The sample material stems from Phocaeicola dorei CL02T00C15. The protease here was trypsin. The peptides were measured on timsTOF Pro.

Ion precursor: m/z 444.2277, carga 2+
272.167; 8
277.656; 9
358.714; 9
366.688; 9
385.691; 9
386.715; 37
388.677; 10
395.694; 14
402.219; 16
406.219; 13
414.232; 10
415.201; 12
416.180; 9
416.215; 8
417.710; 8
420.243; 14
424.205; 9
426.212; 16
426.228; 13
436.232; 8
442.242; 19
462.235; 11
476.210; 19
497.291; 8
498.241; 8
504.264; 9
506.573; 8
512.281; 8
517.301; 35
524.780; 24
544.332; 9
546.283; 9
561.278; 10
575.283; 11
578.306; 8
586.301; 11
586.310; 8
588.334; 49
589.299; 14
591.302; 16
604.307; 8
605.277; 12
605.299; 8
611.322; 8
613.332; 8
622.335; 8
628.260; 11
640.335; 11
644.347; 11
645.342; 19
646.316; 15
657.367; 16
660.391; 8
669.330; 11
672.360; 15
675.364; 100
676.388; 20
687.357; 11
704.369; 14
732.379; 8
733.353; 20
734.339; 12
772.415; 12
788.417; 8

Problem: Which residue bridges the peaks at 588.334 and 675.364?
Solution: For a gap of 87.030, the match is serine (S), with residue mass 87.032.

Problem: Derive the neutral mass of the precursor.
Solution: The calculation (m/z − 1.00728) × 2 returns 886.441 Da.

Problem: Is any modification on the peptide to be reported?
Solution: No modification to report.

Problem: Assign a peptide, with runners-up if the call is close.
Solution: DPSAGEAIK
Estimated probability: 0.98

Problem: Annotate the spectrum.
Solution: y5 at 517.301, y6 at 588.334, y7 at 675.364, y8 at 772.415, y8^2 at 386.715, b7 at 628.260, y7-H2O at 657.367

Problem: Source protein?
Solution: Peptidase M75 (GKD17_08510, A0A858XLF7), residues 366 to 374; it is shared, with other genes numbering 5.

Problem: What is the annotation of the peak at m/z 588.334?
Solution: mz=588.334; ion=y6; description=the last 6 residues (AGEAIK), charge 1+

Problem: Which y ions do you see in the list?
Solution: y5, y6, y7 and y8.

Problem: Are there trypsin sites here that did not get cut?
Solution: None present.